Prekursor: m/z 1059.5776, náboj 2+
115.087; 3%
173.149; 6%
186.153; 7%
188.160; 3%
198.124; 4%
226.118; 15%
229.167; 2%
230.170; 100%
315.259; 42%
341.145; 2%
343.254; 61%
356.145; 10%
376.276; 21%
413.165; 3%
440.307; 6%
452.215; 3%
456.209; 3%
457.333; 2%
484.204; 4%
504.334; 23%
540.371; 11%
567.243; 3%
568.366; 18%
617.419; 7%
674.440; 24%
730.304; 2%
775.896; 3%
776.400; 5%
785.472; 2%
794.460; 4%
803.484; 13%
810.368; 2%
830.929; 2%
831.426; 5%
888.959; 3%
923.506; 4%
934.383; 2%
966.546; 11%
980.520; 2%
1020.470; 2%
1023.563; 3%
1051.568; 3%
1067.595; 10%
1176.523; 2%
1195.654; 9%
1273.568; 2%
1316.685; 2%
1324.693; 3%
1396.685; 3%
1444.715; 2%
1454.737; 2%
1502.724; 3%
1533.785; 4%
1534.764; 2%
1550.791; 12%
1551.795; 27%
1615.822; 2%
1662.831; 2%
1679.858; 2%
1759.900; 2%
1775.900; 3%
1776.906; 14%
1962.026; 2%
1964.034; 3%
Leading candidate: (tmt)-IPQPEEGATYEGIQK(tmt) (0.50) or (tmt)-LPQPEEGATYEGIQK(tmt) (0.50)
Mass alone cannot separate the I and L versions.
Measured neutral mass: 2117.141 Da
Interpreted peaks, taking the likeliest candidate: 198.124 is PQ-CO internal, 226.118 is PQ internal, 230.170 is intact tag, 315.259 is a1, 343.254 is b1, 356.145 is PEE internal, 376.276 is y1, 413.165 is PEEG internal, 440.307 is b2, 452.215 is PQPE internal, 484.204 is QPEE internal, 504.334 is y2, 540.371 is a3, 568.366 is b3, 617.419 is y3, 674.440 is y4, 775.896 is y12++, 785.472 is y5-H2O, 794.460 is b5, 803.484 is y5, 830.929 is y13-H2O++, 923.506 is b6, 966.546 is y6, 980.520 is b7, 1023.563 is a8, 1051.568 is b8, 1067.595 is y7, 1195.654 is y9, 1324.693 is y10, 1444.715 is b11, 1550.791 is y12, 1775.900 is y14

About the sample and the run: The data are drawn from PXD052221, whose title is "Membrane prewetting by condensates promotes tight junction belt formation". The sample was taken from Canis lupus familiaris. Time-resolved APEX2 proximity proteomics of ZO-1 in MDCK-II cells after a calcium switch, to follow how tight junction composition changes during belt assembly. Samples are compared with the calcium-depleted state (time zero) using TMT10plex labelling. Sample details: strain: MDCK-II. For digestion, trypsin was used. Spectra were acquired on Orbitrap Fusion Lumos.